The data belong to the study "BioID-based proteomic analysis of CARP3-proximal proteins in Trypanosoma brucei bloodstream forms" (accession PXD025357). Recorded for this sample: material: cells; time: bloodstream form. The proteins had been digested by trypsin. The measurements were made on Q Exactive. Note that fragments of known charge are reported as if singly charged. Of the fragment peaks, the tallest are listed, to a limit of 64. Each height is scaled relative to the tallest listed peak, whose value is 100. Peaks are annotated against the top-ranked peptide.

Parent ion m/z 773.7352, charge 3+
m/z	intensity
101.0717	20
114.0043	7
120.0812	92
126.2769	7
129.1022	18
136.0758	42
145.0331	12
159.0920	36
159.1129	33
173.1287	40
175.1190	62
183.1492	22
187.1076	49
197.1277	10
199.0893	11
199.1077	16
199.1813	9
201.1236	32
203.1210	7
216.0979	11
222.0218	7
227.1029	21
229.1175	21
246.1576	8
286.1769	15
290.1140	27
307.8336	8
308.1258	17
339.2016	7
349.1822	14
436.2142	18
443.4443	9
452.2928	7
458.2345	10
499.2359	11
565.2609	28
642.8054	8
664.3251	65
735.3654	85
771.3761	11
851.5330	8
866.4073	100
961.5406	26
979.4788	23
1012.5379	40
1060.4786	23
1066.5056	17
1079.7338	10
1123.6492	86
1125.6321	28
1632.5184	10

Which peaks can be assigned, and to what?
y1 = 175.1190, y3 = 349.1822, y4 = 436.2142, y5 = 565.2609, y6 = 664.3251, y7 = 735.3654, y8 = 866.4073, y9 = 979.4788, y10 = 1066.5056, b2 = 187.1076, b3 = 286.1769, b7 = 771.3761, b9 = 1012.5379, b10 = 1125.6321, a2 = 159.1129, SL-CO internal = 173.1287, SL internal = 201.1236, QS internal = 216.0979, VE internal = 229.1175, imm(Q) = 101.0717

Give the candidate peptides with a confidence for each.
SVVEENLQLLQSLMAVESSSR (0.99)

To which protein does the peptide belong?
Uncharacterized protein (Tb05.6E7.440, Q57UA3), residues 382 to 402.